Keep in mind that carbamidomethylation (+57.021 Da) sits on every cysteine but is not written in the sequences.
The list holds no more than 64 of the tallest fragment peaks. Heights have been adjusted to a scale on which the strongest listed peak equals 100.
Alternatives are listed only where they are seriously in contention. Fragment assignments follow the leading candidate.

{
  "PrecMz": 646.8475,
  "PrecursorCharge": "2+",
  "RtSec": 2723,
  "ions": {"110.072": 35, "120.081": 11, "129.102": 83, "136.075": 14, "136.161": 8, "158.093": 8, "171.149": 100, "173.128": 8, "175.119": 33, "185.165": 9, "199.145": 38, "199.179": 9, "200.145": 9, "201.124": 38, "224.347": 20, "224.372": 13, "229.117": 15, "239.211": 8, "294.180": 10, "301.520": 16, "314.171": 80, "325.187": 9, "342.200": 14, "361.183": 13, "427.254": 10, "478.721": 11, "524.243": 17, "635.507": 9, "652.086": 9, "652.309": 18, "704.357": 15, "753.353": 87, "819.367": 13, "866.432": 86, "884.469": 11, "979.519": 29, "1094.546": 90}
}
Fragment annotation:
| m/z | ion |
|---|---|
| 175.119 | y1 +R |
| 361.183 | y3 +GE |
| 524.243 | y4 +Y |
| 652.309 | y5 +Q |
| 753.353 | y6 +T |
| 866.432 | y7 +L |
| 979.519 | y8 +I |
| 1094.546 | y9 +D |
| 199.145 | b2 +VV |
| 314.171 | b3 +D |
| 427.254 | b4 +I |
| 158.093 | y1-NH3 |
| 171.149 | a2 |
| 201.124 | internal DI-CO |
| 229.117 | internal DI |
| 342.200 | internal DIL |
| 136.075 | imm Y |
Best match: VVDILTQYGER
Reliability: confident
Modifications: none
Calculated monoisotopic mass: 1291.6772 Da
Precursor error: +2.5 ppm
Backbone bonds with an ion: 8 of 10

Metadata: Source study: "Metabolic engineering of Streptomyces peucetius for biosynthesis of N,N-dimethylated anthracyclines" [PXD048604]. Sample origin: Streptomyces peucetius subsp. caesius. Proteolysis was carried out with trypsin. Run on Q Exactive HF, fragmented with HCD.